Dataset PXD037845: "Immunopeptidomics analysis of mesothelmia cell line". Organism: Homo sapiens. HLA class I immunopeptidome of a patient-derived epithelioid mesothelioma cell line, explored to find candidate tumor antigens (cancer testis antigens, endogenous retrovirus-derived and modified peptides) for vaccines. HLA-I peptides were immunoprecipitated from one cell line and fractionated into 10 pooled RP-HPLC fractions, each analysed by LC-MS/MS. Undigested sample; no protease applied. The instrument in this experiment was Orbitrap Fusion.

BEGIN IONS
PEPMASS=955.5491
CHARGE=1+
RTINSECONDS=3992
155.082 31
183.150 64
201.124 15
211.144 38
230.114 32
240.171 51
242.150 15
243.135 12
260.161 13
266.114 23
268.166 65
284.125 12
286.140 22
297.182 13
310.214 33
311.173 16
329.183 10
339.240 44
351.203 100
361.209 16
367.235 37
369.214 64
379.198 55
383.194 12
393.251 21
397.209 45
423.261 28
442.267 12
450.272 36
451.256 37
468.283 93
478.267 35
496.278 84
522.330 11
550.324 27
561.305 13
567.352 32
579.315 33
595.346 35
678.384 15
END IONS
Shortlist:
1. VEGPIVTQI - 99%
Precursor mass error: +3.4 ppm
Backbone bonds with an ion: 5 of 8
Taxon: Homo sapiens
Observed mass: 954.542 Da
Ion assignments: {"a2": 201.124, "y2-H2O": 242.150, "y2": 260.161, "b3": 286.140, "y3": 361.209, "b4": 383.194, "y4-H2O": 442.267, "a5": 468.283, "b5-H2O": 478.267, "b5": 496.278, "a6": 567.352, "b6": 595.346, "b7-H2O": 678.384}